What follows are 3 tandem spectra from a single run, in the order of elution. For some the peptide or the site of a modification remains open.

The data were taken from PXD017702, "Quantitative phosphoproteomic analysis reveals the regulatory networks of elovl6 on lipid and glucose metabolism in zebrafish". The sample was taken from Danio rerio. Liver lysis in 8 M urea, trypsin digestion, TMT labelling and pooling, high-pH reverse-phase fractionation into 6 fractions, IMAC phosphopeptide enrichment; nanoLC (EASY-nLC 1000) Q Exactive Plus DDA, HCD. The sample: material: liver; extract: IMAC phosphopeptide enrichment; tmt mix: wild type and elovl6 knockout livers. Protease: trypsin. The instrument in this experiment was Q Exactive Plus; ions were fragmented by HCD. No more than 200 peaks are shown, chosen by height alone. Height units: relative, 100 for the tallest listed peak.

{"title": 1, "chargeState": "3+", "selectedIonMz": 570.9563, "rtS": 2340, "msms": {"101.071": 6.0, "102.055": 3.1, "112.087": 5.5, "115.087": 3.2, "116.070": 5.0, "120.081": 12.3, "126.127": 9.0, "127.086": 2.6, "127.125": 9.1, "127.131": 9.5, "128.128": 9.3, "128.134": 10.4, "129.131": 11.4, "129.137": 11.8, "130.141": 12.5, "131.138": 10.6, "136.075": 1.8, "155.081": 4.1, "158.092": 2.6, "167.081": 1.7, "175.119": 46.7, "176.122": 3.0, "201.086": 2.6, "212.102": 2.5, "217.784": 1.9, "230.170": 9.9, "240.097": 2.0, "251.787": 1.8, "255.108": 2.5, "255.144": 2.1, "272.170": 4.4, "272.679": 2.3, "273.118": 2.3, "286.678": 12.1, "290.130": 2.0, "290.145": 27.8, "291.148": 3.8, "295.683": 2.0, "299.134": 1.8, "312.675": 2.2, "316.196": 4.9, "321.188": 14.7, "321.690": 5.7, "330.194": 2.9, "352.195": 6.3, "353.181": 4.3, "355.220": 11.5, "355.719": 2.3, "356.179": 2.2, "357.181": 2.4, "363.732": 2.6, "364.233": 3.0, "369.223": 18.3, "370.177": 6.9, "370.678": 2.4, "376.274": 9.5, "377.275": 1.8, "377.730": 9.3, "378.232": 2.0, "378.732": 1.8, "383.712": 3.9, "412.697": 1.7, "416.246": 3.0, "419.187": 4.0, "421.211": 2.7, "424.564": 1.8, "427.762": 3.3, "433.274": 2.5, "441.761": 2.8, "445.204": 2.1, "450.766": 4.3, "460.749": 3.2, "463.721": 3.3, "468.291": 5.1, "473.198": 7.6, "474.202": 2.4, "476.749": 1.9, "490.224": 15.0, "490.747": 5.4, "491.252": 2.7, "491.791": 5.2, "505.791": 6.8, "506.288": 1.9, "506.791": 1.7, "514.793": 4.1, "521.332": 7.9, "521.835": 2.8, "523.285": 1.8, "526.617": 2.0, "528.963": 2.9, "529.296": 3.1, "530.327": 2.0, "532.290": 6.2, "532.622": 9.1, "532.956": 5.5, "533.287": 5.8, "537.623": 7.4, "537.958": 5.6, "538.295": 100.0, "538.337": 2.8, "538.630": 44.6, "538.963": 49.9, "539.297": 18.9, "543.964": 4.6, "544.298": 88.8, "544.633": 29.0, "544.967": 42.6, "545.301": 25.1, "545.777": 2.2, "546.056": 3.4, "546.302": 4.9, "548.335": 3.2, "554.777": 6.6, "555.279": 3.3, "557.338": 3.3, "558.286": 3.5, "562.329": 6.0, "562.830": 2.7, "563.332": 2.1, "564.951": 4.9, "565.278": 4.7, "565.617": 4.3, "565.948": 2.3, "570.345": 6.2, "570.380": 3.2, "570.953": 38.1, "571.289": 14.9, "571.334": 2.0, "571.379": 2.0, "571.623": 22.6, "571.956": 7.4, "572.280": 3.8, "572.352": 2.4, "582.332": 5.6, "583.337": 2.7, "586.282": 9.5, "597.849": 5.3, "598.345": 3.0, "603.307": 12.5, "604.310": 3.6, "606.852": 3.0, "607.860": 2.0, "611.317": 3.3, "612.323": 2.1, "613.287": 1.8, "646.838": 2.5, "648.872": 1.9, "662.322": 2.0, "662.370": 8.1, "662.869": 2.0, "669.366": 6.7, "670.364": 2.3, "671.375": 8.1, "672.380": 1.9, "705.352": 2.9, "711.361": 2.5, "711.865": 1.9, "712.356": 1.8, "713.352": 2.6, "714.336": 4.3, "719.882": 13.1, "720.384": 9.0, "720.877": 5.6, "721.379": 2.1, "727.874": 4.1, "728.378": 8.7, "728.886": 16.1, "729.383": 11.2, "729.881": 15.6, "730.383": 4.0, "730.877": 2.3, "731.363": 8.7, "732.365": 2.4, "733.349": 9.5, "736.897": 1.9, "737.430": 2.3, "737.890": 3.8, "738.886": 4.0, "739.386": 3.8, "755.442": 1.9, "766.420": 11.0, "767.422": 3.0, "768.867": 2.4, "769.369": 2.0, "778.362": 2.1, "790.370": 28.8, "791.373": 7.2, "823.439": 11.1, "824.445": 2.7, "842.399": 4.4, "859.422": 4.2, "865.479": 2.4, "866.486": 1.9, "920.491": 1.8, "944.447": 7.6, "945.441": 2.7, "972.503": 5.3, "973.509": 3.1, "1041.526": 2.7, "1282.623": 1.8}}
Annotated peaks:
101.071  Q immonium
102.055  E immonium
112.087  R-NH3 immonium
126.127  reporter ion
127.125  reporter ion
127.131  reporter ion
128.128  reporter ion
128.134  reporter ion
129.131  reporter ion
129.137  reporter ion
130.141  reporter ion
131.138  reporter ion
158.092  y1-NH3
175.119  y1
176.122  y1 M+1
201.086  internal-AE
230.170  whole tag
273.118  y2-NH3
286.678  b2^2+
290.145  y2
291.148  y2 M+1
321.188  b3-H3PO4^2+
321.690  b3-H3PO4^2+ M+1
357.181  y6-H2O^2+
370.177  b3^2+
370.678  b3^2+ M+1
377.730  b4-H3PO4^2+
378.232  b4-H3PO4^2+ M+1
378.732  b4-H3PO4^2+ M+2
416.246  b1
419.187  y3
421.211  y7-H2O^2+
441.761  b5-H3PO4^2+
473.198  y4-NH3
474.202  y4-NH3 M+1
490.224  y4
490.747  b5^2+
491.252  b5^2+ M+1
505.791  b6-H3PO4^2+
506.288  b6-H3PO4^2+ M+1
506.791  b6-H3PO4^2+ M+2
538.295  prec-H3PO4^3+
538.630  prec-H3PO4^3+ M+1
538.963  prec-H3PO4^3+ M+2
539.297  prec-H3PO4^3+ M+3
545.777  b6-H2O^2+
554.777  b6^2+
555.279  b6^2+ M+1
562.329  b7-H3PO4^2+
562.830  b7-H3PO4^2+ M+1
563.332  b7-H3PO4^2+ M+2
564.951  prec-H2O^3+
565.278  prec-NH3^3+
565.617  prec-NH3^3+ M+1
565.948  prec-NH3^3+ M+2
570.953  prec^3+
571.289  prec^3+ M+1
571.623  prec^3+ M+2
571.956  prec^3+ M+3
586.282  y5-NH3
597.849  b8-H3PO4^2+
598.345  b8-H3PO4^2+ M+1
603.307  y5
604.310  y5 M+1
611.317  b7^2+
646.838  b8^2+
662.370  b9-H3PO4^2+
662.869  b9-H3PO4^2+ M+1
711.361  b9^2+
711.865  b9^2+ M+1
713.352  y6-H2O
714.336  y6-NH3
719.882  b10-H3PO4^2+
720.384  b10-H3PO4^2+ M+1
731.363  y6
732.365  y6 M+1
768.867  b10^2+
769.369  b10^2+ M+1
842.399  y7-NH3
859.422  y7
972.503  y8
973.509  y8 M+1
1041.526  y9-H3PO4
Possible peptides:
* (tmt)-WRS(ph)LQQLAEDR, probability 99%
Precursor error: +1.0 ppm; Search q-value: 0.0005; Protein match: Spectrin alpha chain, non-erythrocytic 1 (sptan1, A0A8M9PQF2); Organism: Danio rerio

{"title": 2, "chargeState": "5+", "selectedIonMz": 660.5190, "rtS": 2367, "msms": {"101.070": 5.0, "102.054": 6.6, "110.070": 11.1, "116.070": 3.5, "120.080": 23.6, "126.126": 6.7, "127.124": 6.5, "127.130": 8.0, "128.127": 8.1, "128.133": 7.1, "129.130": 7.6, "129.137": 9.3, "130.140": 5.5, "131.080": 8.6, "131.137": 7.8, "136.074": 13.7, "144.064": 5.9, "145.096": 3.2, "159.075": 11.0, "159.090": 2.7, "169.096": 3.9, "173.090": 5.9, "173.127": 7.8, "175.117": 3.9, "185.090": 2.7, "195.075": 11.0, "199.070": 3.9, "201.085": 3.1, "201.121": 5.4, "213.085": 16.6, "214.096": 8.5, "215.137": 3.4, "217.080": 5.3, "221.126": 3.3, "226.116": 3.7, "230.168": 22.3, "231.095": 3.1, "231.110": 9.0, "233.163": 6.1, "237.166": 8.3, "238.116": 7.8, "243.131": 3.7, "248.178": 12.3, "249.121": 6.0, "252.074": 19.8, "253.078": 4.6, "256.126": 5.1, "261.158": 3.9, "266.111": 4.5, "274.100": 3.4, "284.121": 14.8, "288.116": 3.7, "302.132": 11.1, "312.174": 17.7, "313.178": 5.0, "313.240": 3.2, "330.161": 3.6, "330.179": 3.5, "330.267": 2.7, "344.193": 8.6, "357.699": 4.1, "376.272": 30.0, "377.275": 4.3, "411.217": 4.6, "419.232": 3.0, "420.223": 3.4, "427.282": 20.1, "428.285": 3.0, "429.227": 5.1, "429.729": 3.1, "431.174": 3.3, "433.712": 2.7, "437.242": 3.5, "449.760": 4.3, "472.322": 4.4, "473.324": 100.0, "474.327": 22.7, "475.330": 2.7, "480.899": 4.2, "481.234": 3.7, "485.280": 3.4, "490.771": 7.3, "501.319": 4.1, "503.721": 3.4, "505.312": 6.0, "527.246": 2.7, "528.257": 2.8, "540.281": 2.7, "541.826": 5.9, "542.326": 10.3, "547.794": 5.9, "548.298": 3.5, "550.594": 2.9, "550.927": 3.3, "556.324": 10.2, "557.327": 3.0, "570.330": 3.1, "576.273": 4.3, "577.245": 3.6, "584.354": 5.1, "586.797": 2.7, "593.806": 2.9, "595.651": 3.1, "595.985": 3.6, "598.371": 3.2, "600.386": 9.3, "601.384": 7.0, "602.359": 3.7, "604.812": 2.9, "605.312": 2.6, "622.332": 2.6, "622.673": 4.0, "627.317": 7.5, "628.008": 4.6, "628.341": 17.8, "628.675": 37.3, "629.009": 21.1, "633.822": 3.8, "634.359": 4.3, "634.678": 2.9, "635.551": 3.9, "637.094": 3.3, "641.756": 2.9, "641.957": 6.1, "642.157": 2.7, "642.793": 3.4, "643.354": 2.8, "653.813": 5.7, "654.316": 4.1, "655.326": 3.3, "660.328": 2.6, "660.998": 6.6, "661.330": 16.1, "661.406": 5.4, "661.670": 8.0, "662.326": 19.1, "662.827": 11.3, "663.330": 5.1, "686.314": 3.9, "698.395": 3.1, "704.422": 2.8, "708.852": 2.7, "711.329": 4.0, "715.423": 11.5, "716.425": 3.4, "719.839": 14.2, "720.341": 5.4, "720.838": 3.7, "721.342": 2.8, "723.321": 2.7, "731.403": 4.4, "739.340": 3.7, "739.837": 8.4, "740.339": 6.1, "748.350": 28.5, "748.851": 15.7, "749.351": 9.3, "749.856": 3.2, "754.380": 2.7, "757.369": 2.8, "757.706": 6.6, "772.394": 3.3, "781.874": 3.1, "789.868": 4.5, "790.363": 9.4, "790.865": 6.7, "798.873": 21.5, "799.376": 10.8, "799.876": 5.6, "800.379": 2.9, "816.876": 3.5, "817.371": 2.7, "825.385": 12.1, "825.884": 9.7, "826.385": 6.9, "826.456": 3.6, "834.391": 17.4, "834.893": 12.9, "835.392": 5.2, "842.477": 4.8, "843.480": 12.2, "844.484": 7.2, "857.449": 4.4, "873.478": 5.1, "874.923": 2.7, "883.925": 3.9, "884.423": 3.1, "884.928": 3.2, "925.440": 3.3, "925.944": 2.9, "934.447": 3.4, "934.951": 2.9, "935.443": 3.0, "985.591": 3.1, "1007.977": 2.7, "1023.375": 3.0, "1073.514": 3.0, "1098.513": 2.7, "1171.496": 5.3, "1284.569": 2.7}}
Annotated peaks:
101.070  Q immonium
102.054  E immonium
110.070  H immonium
116.070  a1
120.080  F immonium
126.126  reporter ion
127.124  reporter ion
127.130  reporter ion
128.127  reporter ion
128.133  reporter ion
129.130  reporter ion
129.137  reporter ion
130.140  reporter ion
131.080  internal-SA-CO
131.137  reporter ion
144.064  b1
145.096  internal-AT-CO
159.075  internal-SA
173.090  internal-AT
173.127  internal-TV-CO
199.070  internal-SE-H2O
201.085  internal-AE
201.121  internal-TV
213.085  b2-H2O
215.137  internal-EL-CO
217.080  internal-SE
221.126  internal-FT-CO
226.116  internal-QP
230.168  whole tag
231.095  b2
231.110  internal-FT-H2O
233.163  internal-LF-CO
237.166  y2^2+
243.131  internal-EL
249.121  internal-FT
261.158  internal-LF
274.100  internal-TGD
284.121  b3-H2O
288.116  internal-SAE
302.132  b3
330.161  internal-SEL
376.272  y1
377.275  y1 M+1
429.227  b6-H3PO4^2+
429.729  b6-H3PO4^2+ M+1
431.174  b4
473.324  y2
474.327  y2 M+1
475.330  y2 M+2
490.771  y6^2+
547.794  y7^2+
548.298  y7^2+ M+1
577.245  b8-H2O^2+
584.354  y3-NH3
593.806  b9-H3PO4^2+
633.822  y9^2+
642.793  b9^2+
653.813  y10-NH3^2+
654.316  y10-NH3^2+ M+1
662.326  y10^2+
662.827  y10^2+ M+1
663.330  y10^2+ M+2
698.395  y4-NH3
711.329  y11-NH3^2+
715.423  y4
716.425  y4 M+1
719.839  y11^2+
720.341  y11^2+ M+1
720.838  y11^2+ M+2
721.342  y11^2+ M+3
739.340  y12-H2O^2+
739.837  y12-NH3^2+
740.339  y12-NH3^2+ M+1
748.350  y12^2+
748.851  y12^2+ M+1
749.351  y12^2+ M+2
749.856  y12^2+ M+3
789.868  y13-H2O^2+
790.363  y13-NH3^2+
790.865  y13-NH3^2+ M+1
798.873  y13^2+
799.376  y13^2+ M+1
799.876  y13^2+ M+2
800.379  y13^2+ M+3
825.385  y14-H2O^2+
825.884  y14-H2O^2+ M+1
826.385  y14-H2O^2+ M+2
826.456  y5-NH3
834.391  y14^2+
834.893  y14^2+ M+1
835.392  y14^2+ M+2
843.480  y5
844.484  y5 M+1
857.449  b6-H3PO4
874.923  y15-H2O^2+
883.925  y15^2+
884.423  y15^2+ M+1
884.928  y15^2+ M+2
925.440  y16-H2O^2+
925.944  y16-H2O^2+ M+1
934.447  y16^2+
934.951  y16^2+ M+1
1007.977  y17^2+
1073.514  b8-H3PO4
1171.496  b8
1284.569  b9
Possible peptides:
* (ac)-TSAES(ph)K(tmt)SELFTVATGDGGDNHQNQPK(tmt), probability 70%
* (ac)-TS(ph)AESK(tmt)SELFTVATGDGGDNHQNQPK(tmt), probability 15%
* (ac)-TSAESK(tmt)S(ph)ELFTVATGDGGDNHQNQPK(tmt), probability 10%
These differ only in where the modification sits.
Protein match: Aqp8a protein (aqp8a.1, Q66I64); Organism: Danio rerio

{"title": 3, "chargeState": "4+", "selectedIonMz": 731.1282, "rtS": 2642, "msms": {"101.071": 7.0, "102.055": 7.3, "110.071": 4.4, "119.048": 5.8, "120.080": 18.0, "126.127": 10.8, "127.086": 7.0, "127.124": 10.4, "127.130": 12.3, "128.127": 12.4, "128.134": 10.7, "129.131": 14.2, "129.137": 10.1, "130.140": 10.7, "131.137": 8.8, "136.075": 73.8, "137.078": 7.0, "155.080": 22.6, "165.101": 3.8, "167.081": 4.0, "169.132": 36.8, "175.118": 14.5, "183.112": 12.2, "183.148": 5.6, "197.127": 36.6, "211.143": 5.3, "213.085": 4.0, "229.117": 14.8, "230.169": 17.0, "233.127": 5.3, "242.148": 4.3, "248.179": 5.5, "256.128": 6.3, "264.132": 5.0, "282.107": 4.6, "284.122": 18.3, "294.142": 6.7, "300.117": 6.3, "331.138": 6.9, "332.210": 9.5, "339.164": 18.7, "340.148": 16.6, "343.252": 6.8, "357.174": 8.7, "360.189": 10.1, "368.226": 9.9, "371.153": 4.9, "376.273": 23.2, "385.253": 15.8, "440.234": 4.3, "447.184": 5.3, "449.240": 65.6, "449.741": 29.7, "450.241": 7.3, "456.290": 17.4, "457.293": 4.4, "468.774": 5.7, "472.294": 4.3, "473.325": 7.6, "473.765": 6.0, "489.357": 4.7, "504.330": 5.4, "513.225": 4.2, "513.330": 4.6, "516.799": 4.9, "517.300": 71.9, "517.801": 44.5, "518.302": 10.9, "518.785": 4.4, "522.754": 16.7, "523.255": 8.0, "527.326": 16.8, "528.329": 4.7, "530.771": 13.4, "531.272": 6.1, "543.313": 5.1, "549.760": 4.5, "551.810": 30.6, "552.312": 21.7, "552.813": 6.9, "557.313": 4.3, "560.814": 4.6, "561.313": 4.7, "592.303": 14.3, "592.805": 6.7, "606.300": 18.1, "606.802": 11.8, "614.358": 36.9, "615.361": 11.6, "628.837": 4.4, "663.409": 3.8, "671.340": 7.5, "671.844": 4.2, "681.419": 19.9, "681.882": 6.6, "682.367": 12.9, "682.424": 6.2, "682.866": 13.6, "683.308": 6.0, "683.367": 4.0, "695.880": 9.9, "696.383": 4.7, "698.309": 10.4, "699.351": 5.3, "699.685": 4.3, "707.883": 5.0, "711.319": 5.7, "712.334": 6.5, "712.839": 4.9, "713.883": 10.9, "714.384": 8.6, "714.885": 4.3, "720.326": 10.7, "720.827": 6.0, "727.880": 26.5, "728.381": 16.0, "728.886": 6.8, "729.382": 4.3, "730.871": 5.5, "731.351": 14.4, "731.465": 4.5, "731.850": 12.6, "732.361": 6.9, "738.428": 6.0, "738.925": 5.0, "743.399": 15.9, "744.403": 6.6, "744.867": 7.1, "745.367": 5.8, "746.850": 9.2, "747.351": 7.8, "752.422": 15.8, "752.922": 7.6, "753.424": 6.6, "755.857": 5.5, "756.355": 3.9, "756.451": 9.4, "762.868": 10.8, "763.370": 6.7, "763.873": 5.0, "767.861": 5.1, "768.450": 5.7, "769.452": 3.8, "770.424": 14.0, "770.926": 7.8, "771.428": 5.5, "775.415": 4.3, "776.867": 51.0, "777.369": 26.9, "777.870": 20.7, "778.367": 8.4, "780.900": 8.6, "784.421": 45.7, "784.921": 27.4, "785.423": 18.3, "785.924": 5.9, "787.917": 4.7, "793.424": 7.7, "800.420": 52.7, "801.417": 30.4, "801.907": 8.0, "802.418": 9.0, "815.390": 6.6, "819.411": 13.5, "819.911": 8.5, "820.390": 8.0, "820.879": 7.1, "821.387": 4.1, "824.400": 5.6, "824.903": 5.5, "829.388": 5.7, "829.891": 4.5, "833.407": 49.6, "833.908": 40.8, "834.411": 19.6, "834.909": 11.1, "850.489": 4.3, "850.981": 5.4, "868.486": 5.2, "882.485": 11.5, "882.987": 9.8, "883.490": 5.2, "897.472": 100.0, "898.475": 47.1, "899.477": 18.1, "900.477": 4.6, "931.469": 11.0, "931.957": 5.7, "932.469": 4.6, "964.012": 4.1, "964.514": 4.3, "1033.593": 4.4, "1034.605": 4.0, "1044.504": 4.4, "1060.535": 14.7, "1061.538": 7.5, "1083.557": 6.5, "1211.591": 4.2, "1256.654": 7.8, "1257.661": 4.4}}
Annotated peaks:
101.071  Q immonium
102.055  E immonium
126.127  reporter ion
127.086  internal-PG-CO
127.124  reporter ion
127.130  reporter ion
128.127  reporter ion
128.134  reporter ion
129.131  reporter ion
129.137  reporter ion
130.140  reporter ion
131.137  reporter ion
136.075  Y immonium
137.078  Y immonium M+1
155.080  internal-PG
169.132  internal-PV-CO
175.118  y1
183.148  internal-IP-CO
197.127  internal-PV
211.143  internal-IP
230.169  whole tag
284.122  internal-PGE
343.252  b1
360.189  internal-PVY
368.226  y3-NH3
371.153  internal-PGES
385.253  y3
440.234  y9-H2O^2+
447.184  internal-YPGE
449.240  y9^2+
449.741  y9^2+ M+1
450.241  y9^2+ M+2
456.290  y4
457.293  y4 M+1
472.294  b2
513.225  internal-PGESAA
518.785  b7-H3PO4^2+
527.326  y5
528.329  y5 M+1
530.771  y10^2+
531.272  y10^2+ M+1
592.303  b8-H3PO4^2+
592.805  b8-H3PO4^2+ M+1
614.358  y6
615.361  y6 M+1
628.837  y12^2+
671.340  b10-H3PO4^2+
671.844  b10-H3PO4^2+ M+1
683.308  b9-NH3^2+
711.319  b10-H2O^2+
720.326  b10^2+
720.827  b10^2+ M+1
727.880  b11-H3PO4^2+
728.381  b11-H3PO4^2+ M+1
728.886  b11-H3PO4^2+ M+2
729.382  b11-H3PO4^2+ M+3
743.399  y7
744.403  y7 M+1
756.451  b4
767.861  b11-H2O^2+
770.424  y15^2+
770.926  y15^2+ M+1
771.428  y15^2+ M+2
776.867  b11^2+
777.369  b11^2+ M+1
777.870  b11^2+ M+2
778.367  b11^2+ M+3
784.421  b12-H3PO4^2+
784.921  b12-H3PO4^2+ M+1
785.423  b12-H3PO4^2+ M+2
785.924  b12-H3PO4^2+ M+3
800.420  y8
801.417  y8 M+1
802.418  y8 M+2
824.400  b12-H2O^2+
824.903  b12-H2O^2+ M+1
833.407  b12^2+
833.908  b12^2+ M+1
834.411  b12^2+ M+2
834.909  b12^2+ M+3
882.485  b14-H3PO4^2+
882.987  b14-H3PO4^2+ M+1
883.490  b14-H3PO4^2+ M+2
897.472  y9
898.475  y9 M+1
899.477  y9 M+2
900.477  y9 M+3
931.469  b14^2+
964.012  b15-H3PO4^2+
964.514  b15-H3PO4^2+ M+1
1060.535  y10
1061.538  y10 M+1
1256.654  y12
1257.661  y12 M+1
Possible peptides:
* (tmt)-LEQRPNS(ph)M(ox)TGLIPVYPGESAAPIR, probability 95%
Precursor error: +4.0 ppm; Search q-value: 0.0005; Protein match: Protein scribble homolog (scrib, Q4H4B6); Organism: Danio rerio